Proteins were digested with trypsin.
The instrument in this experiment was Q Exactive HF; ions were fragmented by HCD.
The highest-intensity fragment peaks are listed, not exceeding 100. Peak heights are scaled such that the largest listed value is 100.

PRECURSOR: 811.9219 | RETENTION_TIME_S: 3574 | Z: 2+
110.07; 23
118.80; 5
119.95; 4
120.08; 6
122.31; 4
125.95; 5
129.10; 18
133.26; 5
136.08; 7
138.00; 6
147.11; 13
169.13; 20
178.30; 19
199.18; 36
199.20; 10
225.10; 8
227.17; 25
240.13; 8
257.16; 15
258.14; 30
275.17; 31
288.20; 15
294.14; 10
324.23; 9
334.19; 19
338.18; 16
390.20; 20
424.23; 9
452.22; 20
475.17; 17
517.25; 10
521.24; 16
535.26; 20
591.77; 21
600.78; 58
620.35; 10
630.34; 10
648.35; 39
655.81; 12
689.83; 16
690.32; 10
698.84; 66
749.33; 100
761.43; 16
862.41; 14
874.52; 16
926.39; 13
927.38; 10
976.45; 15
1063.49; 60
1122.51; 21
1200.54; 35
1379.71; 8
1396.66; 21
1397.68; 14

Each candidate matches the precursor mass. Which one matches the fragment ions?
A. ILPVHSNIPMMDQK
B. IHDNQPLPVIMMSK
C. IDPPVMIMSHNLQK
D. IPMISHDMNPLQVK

Choice A, ILPVHSNIPMMDQK. Matching the b and y ions to the spectrum gives 15 for A, 1 for B, 2 for C and 1 for D.

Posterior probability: 99%
Fragment assignments: imm H at 110.07 | y1-H2O at 129.10 | y1 at 147.11 | a2 at 199.18 | int HS at 225.10 | b2 at 227.17 | y2-H2O at 257.16 | y2-NH3 at 258.14 | y2 at 275.17 | b3 at 324.23 | int PVH at 334.19 | y3 at 390.20 | int HSNI at 452.22 | int PMMD at 475.17 | y4 at 521.24 | int PVHSN at 535.26 | y10-H2O(2+) at 591.77 | y10(2+) at 600.78 | int PVHSNI at 648.35 | y12-H2O(2+) at 689.83 | y12-NH3(2+) at 690.32 | y12(2+) at 698.84 | y6 at 749.33 | b7 at 761.43 | y7 at 862.41 | y8 at 976.45 | y9 at 1063.49 | y10 at 1200.54 | y12 at 1396.66